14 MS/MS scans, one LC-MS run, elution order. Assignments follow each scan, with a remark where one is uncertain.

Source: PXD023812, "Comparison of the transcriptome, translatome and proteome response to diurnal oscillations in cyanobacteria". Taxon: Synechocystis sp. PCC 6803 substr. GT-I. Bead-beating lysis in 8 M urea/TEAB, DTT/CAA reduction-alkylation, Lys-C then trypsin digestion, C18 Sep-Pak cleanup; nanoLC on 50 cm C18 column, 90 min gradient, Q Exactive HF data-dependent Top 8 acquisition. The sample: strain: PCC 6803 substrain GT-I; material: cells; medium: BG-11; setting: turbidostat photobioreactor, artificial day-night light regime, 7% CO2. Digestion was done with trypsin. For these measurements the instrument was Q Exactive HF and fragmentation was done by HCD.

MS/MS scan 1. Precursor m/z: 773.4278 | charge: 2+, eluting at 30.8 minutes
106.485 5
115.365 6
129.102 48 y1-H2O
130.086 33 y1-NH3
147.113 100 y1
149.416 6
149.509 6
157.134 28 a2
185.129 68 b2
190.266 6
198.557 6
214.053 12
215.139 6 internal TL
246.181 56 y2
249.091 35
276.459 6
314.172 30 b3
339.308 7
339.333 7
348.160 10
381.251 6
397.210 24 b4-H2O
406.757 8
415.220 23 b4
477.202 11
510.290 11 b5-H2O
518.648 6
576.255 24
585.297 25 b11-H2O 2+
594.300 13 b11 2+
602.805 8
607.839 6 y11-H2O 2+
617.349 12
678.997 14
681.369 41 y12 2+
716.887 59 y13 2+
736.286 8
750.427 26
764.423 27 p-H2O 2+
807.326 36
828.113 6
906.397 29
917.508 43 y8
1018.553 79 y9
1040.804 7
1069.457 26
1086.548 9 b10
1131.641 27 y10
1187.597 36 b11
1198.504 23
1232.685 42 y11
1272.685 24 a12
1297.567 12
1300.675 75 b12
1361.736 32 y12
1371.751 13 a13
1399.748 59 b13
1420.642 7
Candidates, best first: {"IAETLTGS[Formyl]RETIVK": "70%", "IAETLTGSRET[Formyl]IVK": "15%"}
The doubt is over which residue is modified.

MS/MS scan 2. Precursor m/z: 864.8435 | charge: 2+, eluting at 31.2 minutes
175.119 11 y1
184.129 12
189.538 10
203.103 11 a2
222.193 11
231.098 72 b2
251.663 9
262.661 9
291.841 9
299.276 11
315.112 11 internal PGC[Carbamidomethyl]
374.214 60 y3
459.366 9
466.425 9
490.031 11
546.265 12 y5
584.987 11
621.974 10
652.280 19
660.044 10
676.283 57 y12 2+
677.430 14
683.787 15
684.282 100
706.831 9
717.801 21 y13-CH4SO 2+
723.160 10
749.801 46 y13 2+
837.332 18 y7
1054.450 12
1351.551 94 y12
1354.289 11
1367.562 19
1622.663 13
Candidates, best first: {"TEM[Oxidation]PGC[Carbamidomethyl]SLC[Carbamidomethyl]MGN[Deamidated]QAR": "80%"}

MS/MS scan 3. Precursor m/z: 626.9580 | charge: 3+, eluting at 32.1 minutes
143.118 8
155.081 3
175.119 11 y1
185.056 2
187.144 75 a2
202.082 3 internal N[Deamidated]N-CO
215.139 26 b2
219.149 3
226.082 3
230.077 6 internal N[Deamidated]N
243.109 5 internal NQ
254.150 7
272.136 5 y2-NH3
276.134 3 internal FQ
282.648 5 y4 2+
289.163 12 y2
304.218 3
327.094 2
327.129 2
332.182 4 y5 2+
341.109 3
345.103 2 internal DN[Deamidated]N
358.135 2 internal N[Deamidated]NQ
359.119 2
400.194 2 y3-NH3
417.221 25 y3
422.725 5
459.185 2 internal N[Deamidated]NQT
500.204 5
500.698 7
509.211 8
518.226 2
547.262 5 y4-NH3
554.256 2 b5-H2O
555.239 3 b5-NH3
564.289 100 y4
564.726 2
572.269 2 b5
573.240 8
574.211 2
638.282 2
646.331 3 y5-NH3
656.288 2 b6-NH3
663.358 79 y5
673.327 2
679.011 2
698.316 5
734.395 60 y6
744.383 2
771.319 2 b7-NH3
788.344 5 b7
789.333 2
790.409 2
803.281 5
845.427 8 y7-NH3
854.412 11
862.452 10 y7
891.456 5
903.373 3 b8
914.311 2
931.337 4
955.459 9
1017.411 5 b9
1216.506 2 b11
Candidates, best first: {"TLN[Deamidated]NQTDN[Deamidated]NQAVFQNR": "40%", "TLNN[Deamidated]QTDN[Deamidated]NQAVFQNR": "30%", "TLN[Deamidated]NQTDNN[Deamidated]QAVFQNR": "10%", "TLNN[Deamidated]QTDNN[Deamidated]QAVFQNR": "5%"}
The doubt is over which residue is modified.

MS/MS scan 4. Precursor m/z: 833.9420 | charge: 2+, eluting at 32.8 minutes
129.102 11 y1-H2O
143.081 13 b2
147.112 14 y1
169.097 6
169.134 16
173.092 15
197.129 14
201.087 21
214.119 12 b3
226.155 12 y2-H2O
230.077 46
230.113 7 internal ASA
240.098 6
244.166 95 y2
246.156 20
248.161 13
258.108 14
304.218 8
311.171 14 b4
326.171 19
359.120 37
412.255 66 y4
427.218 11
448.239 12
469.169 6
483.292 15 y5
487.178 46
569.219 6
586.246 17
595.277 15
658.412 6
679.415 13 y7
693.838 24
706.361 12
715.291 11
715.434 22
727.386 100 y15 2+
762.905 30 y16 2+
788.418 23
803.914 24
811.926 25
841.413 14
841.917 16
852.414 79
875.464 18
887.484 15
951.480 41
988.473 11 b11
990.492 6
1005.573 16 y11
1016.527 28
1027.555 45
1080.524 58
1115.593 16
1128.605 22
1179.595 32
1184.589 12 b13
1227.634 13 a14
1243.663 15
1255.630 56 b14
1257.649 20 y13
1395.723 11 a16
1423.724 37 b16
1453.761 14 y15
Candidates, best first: {"AAAPVETPASAPVAPAPK with a sodium ion in place of a proton (+21.982 Da); the site is not settled": "90%"}

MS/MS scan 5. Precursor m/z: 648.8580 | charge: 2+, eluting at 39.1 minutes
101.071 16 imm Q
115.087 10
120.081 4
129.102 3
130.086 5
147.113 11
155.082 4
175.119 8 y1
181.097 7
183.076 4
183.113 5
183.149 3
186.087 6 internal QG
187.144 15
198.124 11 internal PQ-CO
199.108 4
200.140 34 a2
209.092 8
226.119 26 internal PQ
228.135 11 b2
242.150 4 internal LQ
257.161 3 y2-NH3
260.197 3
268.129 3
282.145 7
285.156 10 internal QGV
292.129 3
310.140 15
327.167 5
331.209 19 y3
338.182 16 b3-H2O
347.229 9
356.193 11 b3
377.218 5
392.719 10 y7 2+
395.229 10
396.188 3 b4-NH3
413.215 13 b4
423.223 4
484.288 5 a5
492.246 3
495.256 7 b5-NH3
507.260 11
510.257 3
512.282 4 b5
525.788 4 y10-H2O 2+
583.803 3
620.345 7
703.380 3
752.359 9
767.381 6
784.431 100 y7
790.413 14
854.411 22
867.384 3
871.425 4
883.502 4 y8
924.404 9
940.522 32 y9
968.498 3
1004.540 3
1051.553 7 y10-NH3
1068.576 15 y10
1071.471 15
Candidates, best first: {"NLQGVPQIDGVR via the M+1 peak": "99%"}
Elemental formula: C55H94N18O18
Calculated monoisotopic mass: 1294.6993 Da
Bonds covered: 6 of 11
Residues whose order the peaks leave open: N1-L2, P6-D9, G10-V11

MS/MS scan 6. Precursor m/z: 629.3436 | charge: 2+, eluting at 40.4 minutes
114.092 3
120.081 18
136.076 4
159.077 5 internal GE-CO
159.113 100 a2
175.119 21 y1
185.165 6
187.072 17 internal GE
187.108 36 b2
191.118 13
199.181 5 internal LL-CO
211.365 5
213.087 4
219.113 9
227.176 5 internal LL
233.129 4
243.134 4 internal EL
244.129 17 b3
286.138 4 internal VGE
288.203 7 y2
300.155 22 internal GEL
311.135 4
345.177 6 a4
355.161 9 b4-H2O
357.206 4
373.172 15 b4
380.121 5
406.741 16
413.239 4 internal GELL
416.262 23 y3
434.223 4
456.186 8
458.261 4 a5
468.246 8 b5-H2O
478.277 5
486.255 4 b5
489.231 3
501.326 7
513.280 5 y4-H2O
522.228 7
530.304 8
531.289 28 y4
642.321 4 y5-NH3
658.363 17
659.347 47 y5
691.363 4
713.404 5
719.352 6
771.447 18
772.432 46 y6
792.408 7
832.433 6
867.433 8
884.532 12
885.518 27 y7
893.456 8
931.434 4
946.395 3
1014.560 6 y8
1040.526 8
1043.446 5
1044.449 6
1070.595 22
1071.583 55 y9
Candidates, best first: {"SVGELLQN[Deamidated]QIR": "85%", "SVGELLQ[Deamidated]NQIR": "15%"}
The doubt is over which residue is modified.
Elemental formula: C53H92N16O19
Calculated monoisotopic mass: 1256.6725 Da
Bonds covered: 9 of 10
Residues whose order the peaks leave open: S1-V2

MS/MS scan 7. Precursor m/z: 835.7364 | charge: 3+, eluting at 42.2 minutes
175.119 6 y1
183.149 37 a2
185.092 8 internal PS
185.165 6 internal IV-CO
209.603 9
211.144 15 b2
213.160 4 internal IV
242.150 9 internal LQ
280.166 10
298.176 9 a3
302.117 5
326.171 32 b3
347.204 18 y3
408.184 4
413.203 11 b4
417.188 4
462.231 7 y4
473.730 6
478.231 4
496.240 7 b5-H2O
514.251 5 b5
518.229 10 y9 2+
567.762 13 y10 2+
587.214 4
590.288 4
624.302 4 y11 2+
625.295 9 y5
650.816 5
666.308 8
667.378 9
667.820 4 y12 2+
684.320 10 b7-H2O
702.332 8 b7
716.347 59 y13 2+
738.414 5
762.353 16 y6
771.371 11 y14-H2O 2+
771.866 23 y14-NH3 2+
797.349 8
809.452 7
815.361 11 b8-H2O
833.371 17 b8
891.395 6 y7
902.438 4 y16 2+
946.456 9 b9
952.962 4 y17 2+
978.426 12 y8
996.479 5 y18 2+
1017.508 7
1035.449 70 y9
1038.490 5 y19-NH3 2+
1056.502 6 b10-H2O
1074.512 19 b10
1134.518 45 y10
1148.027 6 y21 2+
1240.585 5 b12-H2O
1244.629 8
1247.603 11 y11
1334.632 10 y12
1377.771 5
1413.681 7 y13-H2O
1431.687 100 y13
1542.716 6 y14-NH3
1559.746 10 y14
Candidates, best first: {"PLDSTSTMLQPSIVGSEHYDTAR": "99%"}
Elemental formula: C106H169N29O39S
Calculated monoisotopic mass: 2504.1853 Da
Bonds covered: 20 of 22
Residues whose order the peaks leave open: P1-L2, T21-A22

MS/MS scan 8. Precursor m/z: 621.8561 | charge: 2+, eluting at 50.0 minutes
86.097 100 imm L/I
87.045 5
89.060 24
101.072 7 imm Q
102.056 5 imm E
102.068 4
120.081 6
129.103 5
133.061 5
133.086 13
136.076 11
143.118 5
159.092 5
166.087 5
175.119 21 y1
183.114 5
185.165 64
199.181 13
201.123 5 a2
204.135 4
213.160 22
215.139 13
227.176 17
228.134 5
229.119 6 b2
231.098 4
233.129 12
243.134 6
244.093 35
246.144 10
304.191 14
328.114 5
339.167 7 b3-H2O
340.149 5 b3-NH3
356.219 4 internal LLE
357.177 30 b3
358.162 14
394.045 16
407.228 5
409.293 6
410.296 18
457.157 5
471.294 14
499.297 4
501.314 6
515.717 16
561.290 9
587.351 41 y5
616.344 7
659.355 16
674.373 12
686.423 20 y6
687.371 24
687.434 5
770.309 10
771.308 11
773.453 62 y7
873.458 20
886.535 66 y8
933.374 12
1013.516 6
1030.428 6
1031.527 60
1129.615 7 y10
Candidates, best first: {"LN[Deamidated]QLSVGLLER": "98%"}
Elemental formula: C54H95N15O18
Calculated monoisotopic mass: 1241.6980 Da
Bonds covered: 7 of 10
Residues whose order the peaks leave open: G7-E10

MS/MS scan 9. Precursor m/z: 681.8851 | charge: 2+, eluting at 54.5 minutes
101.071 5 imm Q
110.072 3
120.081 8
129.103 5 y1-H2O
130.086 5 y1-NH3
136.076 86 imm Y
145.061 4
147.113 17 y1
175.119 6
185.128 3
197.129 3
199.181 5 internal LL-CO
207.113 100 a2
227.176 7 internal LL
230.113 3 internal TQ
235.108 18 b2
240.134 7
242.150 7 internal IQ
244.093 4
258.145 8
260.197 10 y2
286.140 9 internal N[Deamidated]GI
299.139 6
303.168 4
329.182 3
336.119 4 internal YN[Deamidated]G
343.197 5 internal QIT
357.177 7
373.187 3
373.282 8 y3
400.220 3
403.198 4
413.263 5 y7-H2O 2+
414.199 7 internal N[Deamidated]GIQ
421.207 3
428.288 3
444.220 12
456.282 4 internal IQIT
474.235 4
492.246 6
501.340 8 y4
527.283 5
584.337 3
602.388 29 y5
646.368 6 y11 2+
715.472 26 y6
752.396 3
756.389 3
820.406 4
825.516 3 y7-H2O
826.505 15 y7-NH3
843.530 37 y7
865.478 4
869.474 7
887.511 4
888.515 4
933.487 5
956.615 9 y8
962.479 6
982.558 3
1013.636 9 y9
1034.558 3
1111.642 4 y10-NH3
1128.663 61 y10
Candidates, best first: {"AYN[Deamidated]GIQITQLLK": "99%"}
Elemental formula: C62H103N15O19
Calculated monoisotopic mass: 1361.7555 Da
Bonds covered: 11 of 11
Residues whose order the peaks leave open: none

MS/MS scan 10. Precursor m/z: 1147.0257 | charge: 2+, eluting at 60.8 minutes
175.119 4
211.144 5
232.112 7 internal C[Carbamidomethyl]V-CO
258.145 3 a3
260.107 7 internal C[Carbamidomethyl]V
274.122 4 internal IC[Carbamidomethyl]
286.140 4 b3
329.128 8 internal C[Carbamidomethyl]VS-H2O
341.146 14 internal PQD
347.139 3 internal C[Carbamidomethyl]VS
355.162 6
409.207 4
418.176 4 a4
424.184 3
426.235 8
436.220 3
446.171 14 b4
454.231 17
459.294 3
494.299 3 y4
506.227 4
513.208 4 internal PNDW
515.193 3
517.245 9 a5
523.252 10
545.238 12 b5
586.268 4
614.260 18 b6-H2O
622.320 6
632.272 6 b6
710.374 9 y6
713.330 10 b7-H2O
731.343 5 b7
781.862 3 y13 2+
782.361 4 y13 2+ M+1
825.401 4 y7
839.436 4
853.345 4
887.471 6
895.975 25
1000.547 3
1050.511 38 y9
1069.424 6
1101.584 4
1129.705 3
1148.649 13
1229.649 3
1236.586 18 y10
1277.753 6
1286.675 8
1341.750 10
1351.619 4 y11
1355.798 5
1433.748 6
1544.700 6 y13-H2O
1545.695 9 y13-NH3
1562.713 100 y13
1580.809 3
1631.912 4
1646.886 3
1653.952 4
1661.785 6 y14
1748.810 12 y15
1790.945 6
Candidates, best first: {"N[Deamidated]GIC[Carbamidomethyl]VSVPNDWPQDTDFTVK": "98%"}
Elemental formula: C100H149N25O35S
Calculated monoisotopic mass: 2292.0369 Da
Bonds covered: 11 of 19
Residues whose order the peaks leave open: N1-I3, P8-N9, P12-Q13, T15-D16, F17-K20

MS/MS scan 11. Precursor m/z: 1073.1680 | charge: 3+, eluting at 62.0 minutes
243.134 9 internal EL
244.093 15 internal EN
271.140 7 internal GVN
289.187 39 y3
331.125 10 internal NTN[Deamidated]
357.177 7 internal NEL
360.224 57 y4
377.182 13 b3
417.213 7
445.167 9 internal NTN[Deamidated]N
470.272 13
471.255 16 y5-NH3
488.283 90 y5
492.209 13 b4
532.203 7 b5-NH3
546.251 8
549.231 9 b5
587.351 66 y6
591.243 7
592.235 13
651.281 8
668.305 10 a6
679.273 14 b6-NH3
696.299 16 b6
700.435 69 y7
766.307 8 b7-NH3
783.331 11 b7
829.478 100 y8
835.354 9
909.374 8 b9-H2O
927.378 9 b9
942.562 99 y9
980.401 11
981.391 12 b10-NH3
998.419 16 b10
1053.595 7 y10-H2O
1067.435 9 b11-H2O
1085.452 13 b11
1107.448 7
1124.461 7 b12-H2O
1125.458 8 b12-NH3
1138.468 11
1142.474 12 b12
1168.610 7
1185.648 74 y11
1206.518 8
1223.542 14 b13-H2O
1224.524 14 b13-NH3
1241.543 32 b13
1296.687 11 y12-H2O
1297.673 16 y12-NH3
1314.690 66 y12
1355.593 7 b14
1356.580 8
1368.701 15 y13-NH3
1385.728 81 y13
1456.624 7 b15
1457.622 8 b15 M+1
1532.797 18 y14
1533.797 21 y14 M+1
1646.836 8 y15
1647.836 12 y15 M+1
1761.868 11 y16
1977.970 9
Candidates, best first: {"VNYN[Deamidated]GFSGSASGVNTN[Deamidated]NFAENELELVQAAAK": "55%", "VNYN[Deamidated]GFSGSASGVNTNN[Deamidated]FAENELELVQAAAK": "25%", "VNYN[Deamidated]GFSGSASGVN[Deamidated]TNNFAENELELVQAAAK": "15%"}
The doubt is over which residue is modified.

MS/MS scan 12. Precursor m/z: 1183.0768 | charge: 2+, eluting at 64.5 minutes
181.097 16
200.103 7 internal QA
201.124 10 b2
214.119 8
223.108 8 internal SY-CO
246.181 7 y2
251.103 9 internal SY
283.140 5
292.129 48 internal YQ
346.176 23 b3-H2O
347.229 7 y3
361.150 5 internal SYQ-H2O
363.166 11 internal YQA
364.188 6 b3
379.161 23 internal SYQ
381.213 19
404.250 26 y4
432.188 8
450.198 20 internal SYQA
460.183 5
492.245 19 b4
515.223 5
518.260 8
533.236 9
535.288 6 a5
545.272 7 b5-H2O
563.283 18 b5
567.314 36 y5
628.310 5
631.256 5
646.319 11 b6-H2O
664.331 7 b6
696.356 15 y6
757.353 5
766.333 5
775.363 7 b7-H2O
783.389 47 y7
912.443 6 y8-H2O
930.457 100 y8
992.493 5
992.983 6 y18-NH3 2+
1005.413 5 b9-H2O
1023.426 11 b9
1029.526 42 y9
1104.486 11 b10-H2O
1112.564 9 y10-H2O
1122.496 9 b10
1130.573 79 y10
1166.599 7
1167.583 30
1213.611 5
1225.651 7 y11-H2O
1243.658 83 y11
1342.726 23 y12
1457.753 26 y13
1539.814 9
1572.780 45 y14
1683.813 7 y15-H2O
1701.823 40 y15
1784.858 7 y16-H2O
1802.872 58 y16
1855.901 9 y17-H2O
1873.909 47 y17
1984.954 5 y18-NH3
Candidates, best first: {"LSYQATEDDVLTVFSEYGTVK": "99%"}
Elemental formula: C106H161N23O38
Calculated monoisotopic mass: 2364.1373 Da
Bonds covered: 18 of 20
Residues whose order the peaks leave open: L1-S2, V20-K21

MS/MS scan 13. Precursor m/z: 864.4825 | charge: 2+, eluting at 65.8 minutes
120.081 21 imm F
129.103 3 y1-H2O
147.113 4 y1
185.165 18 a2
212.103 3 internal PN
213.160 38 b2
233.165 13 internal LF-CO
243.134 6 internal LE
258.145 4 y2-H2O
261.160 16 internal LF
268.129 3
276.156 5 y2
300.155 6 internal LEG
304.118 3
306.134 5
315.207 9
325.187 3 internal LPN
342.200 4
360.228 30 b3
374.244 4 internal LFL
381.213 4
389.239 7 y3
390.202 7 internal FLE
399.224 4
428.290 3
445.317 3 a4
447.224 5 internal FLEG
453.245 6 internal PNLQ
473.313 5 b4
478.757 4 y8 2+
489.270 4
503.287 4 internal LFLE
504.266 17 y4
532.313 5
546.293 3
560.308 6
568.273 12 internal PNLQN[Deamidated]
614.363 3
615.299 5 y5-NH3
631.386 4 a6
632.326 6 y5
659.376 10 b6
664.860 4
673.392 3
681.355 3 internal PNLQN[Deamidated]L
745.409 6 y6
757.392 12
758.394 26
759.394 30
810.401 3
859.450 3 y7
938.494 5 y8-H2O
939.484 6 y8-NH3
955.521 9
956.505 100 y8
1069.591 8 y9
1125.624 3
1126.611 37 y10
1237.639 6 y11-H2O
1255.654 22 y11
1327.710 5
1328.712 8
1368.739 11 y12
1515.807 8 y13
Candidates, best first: {"VLFLEGLPNLQN[Deamidated]LEK": "95%"}
Elemental formula: C80H130N18O24
Calculated monoisotopic mass: 1726.9505 Da
Bonds covered: 13 of 14
Residues whose order the peaks leave open: V1-L2

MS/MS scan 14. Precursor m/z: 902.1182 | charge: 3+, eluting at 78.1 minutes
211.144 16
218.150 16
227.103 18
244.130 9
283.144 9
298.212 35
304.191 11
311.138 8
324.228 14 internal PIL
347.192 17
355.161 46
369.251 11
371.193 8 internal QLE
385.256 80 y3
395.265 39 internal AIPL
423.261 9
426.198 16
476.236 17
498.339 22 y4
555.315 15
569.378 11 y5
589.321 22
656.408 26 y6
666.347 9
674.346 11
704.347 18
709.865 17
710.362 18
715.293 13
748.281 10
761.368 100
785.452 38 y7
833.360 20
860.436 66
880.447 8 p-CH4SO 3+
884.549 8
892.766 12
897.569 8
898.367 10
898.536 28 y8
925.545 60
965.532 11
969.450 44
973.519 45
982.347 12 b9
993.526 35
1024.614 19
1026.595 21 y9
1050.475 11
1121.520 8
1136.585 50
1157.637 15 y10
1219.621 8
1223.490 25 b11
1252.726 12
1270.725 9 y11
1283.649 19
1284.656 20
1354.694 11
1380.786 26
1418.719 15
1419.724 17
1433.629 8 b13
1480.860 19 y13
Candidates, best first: {"M[Oxidation]SPDAGEYDLQPILMQLESAIPLR via the M+1 peak": "90%"}
Elemental formula: C118H191N29O39S2
Calculated monoisotopic mass: 2702.3295 Da
Bonds covered: 11 of 23
Residues whose order the peaks leave open: M1-D9, L10-Q11, P12-I13, P22-R24